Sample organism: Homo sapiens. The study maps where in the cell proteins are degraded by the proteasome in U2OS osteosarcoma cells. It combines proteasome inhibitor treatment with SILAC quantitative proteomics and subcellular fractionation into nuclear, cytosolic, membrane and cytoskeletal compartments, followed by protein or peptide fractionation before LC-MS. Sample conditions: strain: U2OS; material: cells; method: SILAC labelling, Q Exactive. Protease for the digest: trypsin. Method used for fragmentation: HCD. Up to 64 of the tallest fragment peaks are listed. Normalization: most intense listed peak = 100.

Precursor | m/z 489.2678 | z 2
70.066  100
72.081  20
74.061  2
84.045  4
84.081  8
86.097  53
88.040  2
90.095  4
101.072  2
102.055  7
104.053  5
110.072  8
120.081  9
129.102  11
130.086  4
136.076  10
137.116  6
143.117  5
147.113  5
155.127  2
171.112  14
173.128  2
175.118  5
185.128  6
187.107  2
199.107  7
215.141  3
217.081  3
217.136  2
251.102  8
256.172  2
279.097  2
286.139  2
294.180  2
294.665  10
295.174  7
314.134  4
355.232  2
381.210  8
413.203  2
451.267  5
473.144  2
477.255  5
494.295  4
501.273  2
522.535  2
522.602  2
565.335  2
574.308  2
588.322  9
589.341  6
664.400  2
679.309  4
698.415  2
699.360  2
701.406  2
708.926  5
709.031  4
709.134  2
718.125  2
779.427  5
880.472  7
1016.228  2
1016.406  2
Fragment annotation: y1 +K (147.11) | y2 +F (294.18) | y3 +S (381.21) | y4 +I (494.30) | y5 +A (565.34) | y6 +V (664.40) | y7 +D (779.43) | y8 +T (880.47) | b2 +PT (199.11) | b3 +D (314.13) | b4 +V (413.20) | y1-H2O (129.10) | y1-NH3 (130.09) | a2 (171.11) | a3 (286.14) | internal-AI (185.13) | internal-TD (217.08) | imm. P (70.07) | imm. V (72.08) | imm. T (74.06) | imm. K-NH3 (84.08) | imm. L/I (86.10) | imm. D (88.04) | imm. F (120.08)
Proposed peptide: PTDVAISFK
Chance of being right: 0.99
Not ruled out: none
PTMs: none; Molecular formula: C45H72N10O14; Theoretical neutral mass: 976.5229 Da; Matched intensity: 64%; Bond coverage: 8 of 8; From protein: RRP12-like protein (RRP12, Q5JTH9); Position in protein: 633-641; Organism: Homo sapiens; Observed mass: 976.521 Da; Order not fixed by the main ion series: none